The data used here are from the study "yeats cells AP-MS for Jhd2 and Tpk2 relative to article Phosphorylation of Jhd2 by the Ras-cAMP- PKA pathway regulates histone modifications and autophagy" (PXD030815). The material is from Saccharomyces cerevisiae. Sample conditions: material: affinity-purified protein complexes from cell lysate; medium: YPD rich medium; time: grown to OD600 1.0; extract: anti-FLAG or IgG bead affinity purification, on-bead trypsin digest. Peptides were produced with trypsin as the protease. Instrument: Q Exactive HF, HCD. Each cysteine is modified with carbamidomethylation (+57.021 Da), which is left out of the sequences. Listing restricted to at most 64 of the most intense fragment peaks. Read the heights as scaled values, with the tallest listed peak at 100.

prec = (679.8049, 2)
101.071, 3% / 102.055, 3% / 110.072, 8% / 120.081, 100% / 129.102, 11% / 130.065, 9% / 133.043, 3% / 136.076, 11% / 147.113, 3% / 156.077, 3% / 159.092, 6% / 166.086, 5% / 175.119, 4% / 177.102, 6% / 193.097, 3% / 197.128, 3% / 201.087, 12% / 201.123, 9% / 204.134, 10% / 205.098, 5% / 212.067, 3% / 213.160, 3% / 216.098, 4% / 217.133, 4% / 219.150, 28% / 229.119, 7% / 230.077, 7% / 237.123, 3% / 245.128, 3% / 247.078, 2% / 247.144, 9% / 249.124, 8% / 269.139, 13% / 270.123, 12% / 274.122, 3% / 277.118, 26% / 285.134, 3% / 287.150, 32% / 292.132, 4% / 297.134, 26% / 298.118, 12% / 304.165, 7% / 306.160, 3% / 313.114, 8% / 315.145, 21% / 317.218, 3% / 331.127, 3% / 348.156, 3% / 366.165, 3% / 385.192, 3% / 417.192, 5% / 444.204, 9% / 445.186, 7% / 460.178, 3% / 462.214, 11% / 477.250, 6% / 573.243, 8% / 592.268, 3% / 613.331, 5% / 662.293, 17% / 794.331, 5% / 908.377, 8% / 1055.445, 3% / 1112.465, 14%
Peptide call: VFGFNDSDCIGK
Posterior probability: 99%
Modifications: only the fixed ones | Theoretical neutral mass: 1357.5973 Da | Mass error: -1.5 ppm | Bond coverage: 8 of 11 | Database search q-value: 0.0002 | Stretches of unproven order: V1-F2, D6-D8
Assignments:
  120.081 imm(F)
  129.102 y1-H2O
  133.043 imm(C(cam))
  147.113 y1
  204.134 y2
  219.150 a2
  247.144 b2
  304.165 b3
  317.218 y3
  477.250 y4
  662.293 b6-H2O
  794.331 y7
  908.377 y8
  1055.445 y9
  1112.465 y10